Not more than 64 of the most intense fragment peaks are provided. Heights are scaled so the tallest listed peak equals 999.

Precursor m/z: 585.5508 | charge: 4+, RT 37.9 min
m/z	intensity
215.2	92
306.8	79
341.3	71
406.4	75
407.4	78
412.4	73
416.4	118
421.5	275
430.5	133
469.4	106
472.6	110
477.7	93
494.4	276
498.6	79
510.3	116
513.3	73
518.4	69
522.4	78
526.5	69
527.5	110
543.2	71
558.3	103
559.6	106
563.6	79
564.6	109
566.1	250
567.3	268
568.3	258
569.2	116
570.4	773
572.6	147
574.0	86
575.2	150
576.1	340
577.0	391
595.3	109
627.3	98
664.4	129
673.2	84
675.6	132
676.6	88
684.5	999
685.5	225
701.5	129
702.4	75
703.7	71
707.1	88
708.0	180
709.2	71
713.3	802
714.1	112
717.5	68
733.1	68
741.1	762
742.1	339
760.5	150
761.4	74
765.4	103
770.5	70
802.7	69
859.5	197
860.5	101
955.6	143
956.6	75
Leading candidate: TTIKTGASVLNKWQM[+15.9949]NPYDR (confidence 98%)
Modifications: oxidation on M15 | Chemical formula: C102H163N29O32S | Calculated monoisotopic mass: 2338.1740 Da | Observed mass: 2338.174 Da | Residues the ladder does not order: I3-S8, N11-K12, W13-Q14, N16-R20
Identified fragments:
664.4 → y5
406.4 → y6^2 +M[+15.9949]
563.6 → y8^2 +WQ
684.5 → y10^2 +NK
741.1 → y11^2 +L
713.3 → y18^3
760.5 → b8
859.5 → b9 +V
430.5 → b9^2
765.4 → b14^2
559.6 → b15^3 +M[+15.9949]
416.4 → a4
527.5 → y12^3 or b5-H2O
675.6 → y17^3 or y10-H2O^2
761.4 → b8 13C
860.5 → b9 13C

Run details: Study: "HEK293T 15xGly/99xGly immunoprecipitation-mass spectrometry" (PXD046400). Sample: Homo sapiens. Sample details: strain: HEK293T; material: cells; extract: anti-HA immunoprecipitate. The peptides come from proteins digested with trypsin. Instrument: LTQ Orbitrap Elite (fragmentation by CID). MS2 resolution: low (0.5 m/z tolerance).